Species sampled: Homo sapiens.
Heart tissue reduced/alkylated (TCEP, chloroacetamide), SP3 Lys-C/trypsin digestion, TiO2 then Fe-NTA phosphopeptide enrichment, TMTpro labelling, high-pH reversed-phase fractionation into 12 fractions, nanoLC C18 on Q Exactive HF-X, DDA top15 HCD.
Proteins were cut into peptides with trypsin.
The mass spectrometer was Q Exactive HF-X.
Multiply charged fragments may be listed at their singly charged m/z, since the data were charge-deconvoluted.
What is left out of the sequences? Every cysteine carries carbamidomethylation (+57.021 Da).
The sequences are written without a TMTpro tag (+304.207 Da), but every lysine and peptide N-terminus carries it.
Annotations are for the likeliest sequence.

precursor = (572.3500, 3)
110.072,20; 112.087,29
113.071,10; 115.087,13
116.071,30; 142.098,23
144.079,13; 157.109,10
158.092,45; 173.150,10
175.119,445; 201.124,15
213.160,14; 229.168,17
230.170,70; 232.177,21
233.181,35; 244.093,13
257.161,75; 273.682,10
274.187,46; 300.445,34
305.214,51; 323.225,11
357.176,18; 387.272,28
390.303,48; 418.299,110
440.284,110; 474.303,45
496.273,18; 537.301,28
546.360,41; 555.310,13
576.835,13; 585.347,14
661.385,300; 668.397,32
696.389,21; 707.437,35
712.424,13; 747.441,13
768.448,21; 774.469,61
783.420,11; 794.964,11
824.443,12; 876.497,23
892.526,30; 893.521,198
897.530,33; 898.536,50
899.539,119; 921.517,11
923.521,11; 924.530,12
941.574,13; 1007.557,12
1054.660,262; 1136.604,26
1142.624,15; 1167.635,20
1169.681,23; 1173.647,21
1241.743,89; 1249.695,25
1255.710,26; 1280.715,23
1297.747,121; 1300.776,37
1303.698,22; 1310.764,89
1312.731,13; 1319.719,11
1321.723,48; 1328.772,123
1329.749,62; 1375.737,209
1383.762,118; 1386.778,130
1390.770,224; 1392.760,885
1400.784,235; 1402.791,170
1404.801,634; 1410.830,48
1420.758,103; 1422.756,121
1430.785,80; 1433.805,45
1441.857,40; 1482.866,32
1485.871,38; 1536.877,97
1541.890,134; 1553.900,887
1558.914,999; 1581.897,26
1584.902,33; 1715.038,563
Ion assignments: 1715.04 [precursor], 175.12 [y1], 1328.77 [b10], 1310.76 [b10-18], 257.16 [y2-17], 774.47 [b4], 305.21 [intact tag], 274.19 [y2], 158.09 [y1-17], 546.36 [b2], 1441.86 [b11], 1300.78 [a10], 112.09 [imm(R-17)], 387.27 [y3], 1169.68 [y11], 585.35 [y11^2+], 941.57 [y9], 576.84 [y11-17^2+], 157.11 [y1-18]
First choice: QLLDSGLPSLLVR, tentative or LQLDSGLPSLLVR, doubtful or QLDLSGLPSLLVR, doubtful
Two adjacent residues could be the other way round.
Precursor neutral mass: 1714.028 Da